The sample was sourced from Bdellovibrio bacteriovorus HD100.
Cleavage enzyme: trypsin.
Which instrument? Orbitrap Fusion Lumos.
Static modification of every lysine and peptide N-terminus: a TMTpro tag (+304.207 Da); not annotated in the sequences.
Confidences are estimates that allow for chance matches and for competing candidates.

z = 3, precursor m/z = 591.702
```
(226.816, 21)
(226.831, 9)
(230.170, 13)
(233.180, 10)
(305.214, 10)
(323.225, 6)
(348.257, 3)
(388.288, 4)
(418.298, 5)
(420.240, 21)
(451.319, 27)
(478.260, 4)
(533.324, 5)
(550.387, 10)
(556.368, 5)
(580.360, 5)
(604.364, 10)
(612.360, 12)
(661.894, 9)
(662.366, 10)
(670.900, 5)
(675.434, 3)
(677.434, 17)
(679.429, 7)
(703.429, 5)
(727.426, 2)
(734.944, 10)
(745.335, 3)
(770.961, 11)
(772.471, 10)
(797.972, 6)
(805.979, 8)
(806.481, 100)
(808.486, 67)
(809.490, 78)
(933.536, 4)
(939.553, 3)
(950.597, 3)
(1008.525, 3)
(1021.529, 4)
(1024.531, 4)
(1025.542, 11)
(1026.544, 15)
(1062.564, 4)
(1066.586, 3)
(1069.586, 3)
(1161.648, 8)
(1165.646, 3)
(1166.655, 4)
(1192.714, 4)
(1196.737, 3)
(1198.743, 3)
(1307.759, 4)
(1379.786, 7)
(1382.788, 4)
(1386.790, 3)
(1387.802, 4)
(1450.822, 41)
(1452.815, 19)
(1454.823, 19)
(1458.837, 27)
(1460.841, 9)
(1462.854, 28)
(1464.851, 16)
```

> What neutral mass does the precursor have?
Applying (m/z − 1.00728) × 3 yields 1772.084 Da.

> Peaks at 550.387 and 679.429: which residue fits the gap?
Between the peaks lies a gap of 129.042, matching glutamate (E), for which the residue mass is 129.043.

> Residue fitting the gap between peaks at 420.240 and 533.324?
The gap comes to 113.084. The residue that fits is leucine or isoleucine (L/I), residue mass 113.084.

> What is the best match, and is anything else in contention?
* DLEKEVK: fairly high, 95%

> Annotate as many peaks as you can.
451.319: y1; 420.240: b1; 677.434: y6++; 612.360: b5++; 662.366: b3; 550.387: y2; 305.214: cleaved tag; 661.894: b6++; 679.429: y3; 556.368: y4++; 533.324: b2